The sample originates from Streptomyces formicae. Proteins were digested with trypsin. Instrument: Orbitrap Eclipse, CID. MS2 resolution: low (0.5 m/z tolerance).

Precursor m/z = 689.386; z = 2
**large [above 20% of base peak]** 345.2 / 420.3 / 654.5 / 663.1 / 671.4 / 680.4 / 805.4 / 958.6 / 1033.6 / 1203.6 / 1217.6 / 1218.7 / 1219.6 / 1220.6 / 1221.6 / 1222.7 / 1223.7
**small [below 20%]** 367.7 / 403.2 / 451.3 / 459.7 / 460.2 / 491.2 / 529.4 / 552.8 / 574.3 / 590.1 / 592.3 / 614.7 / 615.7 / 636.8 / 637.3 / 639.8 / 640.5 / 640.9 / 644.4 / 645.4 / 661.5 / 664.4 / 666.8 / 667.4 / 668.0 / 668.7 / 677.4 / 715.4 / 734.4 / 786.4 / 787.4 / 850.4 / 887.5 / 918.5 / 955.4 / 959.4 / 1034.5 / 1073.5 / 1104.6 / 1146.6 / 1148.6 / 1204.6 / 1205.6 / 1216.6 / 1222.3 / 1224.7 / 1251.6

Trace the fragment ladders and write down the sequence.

Since the precursor at m/z 689.386 has charge 2+, its neutral mass is 1376.757 Da.

The y ions, taken from the C-terminus, build up from water plus a proton (19.018):
y ion 345.2: +326.2 = maybe Y + Y
y ion 460.2: +115.0 = D
y ion 644.4: +184.2 = perhaps A + L/I, or P + S (order unknown)
y ion 715.4: +71.0 = A
y ion 786.4: +71.0 = A
y ion 887.5: +101.1 = T
y ion 958.6: +71.1 = A
Last y ion to whole peptide (MH+): 419.2 = D with the terminal +304.21

b series | from N-terminus | start H+ (1.007):
b1 420.3: +419.3 = D with the terminal +304.21
b2 491.2: +70.9 = A
b3 592.3: +101.1 = T
b5 734.4: +142.1 = maybe A + A
b6 805.4: +71.0 = A
b7 918.5: +113.1 = L/I
b8 1033.6: +115.1 = D
b9 1104.6: +71.0 = A
b10 1203.6: +99.0 = V
Difference between MH+ less water and the last b ion: 156.2 = R

The matched peptide is [TMTpro]-DATAAAIDAVR, calculated mass 1376.758 Da. The ladders do not distinguish L from I.

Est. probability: 99%
Labelled peaks: y3 at 345.2 | b1 at 420.3 | y4 at 460.2 | b2 at 491.2 | b3-H2O at 574.3 | b3 at 592.3 | y6 at 644.4 | precursor-H2O++ at 680.4 | y7 at 715.4 | b5 at 734.4 | y8 at 786.4 | b6 at 805.4 | y9 at 887.5 | b7 at 918.5 | y10 at 958.6 | y10 iso1 at 959.4 | b8 at 1033.6 | b8 iso1 at 1034.5 | b9 at 1104.6 | b10 at 1203.6 | b10 iso1 at 1204.6